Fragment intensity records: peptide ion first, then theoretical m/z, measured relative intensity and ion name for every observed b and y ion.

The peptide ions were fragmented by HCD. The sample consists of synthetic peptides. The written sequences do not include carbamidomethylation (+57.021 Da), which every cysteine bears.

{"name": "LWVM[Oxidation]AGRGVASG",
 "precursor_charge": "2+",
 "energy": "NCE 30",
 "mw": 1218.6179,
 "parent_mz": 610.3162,
 "peaks": [[300.171, 100, "b2"], [920.462, 93, "y10"], [821.393, 62, "y9"], [674.358, 37, "y8"], [603.321, 28, "y7"], [163.071, 23, "y2"], [460.735, 23, "y10++"], [986.524, 15, "b9"], [399.239, 14, "b3"], [493.766, 14, "b9++"], [529.284, 14, "b10++"], [1057.561, 12, "b10"], [234.108, 11, "y3"], [553.774, 11, "y11++"], [546.274, 10, "b4"], [887.456, 7, "b8"], [572.800, 6, "b11++"], [444.231, 5, "b8++"], [1106.541, 5, "y11"]]}

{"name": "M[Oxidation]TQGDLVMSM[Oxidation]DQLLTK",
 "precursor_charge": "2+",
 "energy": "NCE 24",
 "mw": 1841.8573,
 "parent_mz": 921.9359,
 "peaks": [[1082.522, 100, "y9"], [951.482, 45, "y8"], [1181.590, 37, "y10"], [761.350, 35, "b7"], [248.160, 25, "y2"], [361.245, 22, "y3"], [662.281, 22, "b6"], [377.149, 19, "b3"], [549.197, 17, "b5"], [249.090, 16, "b2"], [797.894, 16, "y14++"], [1294.675, 15, "y11"], [1466.723, 15, "y13"], [892.390, 13, "b8"], [602.387, 11, "y5"], [864.450, 7, "y7"], [147.113, 6, "y1"], [434.170, 6, "b4"], [474.329, 5, "y4"], [717.414, 4, "y6"], [1482.627, 4, "b13"]]}

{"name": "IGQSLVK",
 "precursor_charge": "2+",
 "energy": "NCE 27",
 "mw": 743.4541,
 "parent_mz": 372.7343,
 "peaks": [[631.377, 100, "y6"], [574.356, 13, "y5"], [446.297, 10, "y4"], [147.113, 8, "y1"], [171.113, 7, "b2"], [246.181, 7, "y2"], [386.203, 5, "b4"], [299.171, 2, "b3"], [359.265, 2, "y3"]]}

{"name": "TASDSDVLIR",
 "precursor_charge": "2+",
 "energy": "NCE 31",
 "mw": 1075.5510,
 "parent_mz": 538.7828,
 "peaks": [[904.473, 100, "y8"], [173.092, 62, "b2"], [409.224, 41, "y7++"], [175.119, 38, "y1"], [702.414, 30, "y6"], [817.441, 22, "y7"], [500.355, 15, "y4"], [401.287, 12, "y3"], [975.511, 12, "y9"], [615.382, 10, "y5"], [288.203, 7, "y2"], [260.124, 4, "b3"], [452.740, 4, "y8++"], [375.151, 1, "b4"]]}